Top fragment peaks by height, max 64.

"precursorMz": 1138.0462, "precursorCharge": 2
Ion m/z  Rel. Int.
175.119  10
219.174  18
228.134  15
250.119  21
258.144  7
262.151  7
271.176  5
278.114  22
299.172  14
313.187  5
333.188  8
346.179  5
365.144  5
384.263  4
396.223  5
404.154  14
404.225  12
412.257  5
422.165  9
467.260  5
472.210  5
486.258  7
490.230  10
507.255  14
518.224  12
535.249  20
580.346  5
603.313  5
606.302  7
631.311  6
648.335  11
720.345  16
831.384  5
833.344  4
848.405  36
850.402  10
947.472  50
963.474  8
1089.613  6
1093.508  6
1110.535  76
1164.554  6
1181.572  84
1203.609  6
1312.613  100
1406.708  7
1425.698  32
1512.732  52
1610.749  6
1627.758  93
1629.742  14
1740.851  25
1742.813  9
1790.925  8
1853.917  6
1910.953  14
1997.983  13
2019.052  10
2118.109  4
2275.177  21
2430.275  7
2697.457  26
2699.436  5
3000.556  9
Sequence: NYSGLIDSLMAYVQNCVAASR (very strong)
Error: +0.2 ppm | Matched intensity: 78% | Species: Homo sapiens
Fragment assignments: {"y1": 175.119, "y2": 262.151, "y3": 333.188, "y4": 404.225, "y6": 606.302, "y7": 720.345, "y8": 848.405, "y9": 947.472, "y10": 1110.535, "y11": 1181.572, "y12": 1312.613, "y13": 1425.698, "y14": 1512.732, "y15": 1627.758, "y16": 1740.851, "y17": 1853.917, "y18": 1910.953, "y19": 1997.983, "b2": 278.114, "b3": 365.144, "b4": 422.165, "b5": 535.249, "b6": 648.335, "b8": 850.402, "b9": 963.474, "y8-NH3": 831.384, "y10-NH3": 1093.508, "y11-NH3": 1164.554, "b4-H2O": 404.154, "b5-NH3": 518.224, "b6-NH3": 631.311, "a2": 250.119, "a5": 507.255, "int VQ": 228.134, "int SGL": 258.144}

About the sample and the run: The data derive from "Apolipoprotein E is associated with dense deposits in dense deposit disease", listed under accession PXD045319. The sample originates from Homo sapiens. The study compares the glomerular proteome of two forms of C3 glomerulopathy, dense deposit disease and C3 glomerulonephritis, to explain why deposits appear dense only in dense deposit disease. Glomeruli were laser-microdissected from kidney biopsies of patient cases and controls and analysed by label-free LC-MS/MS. The digestion used trypsin.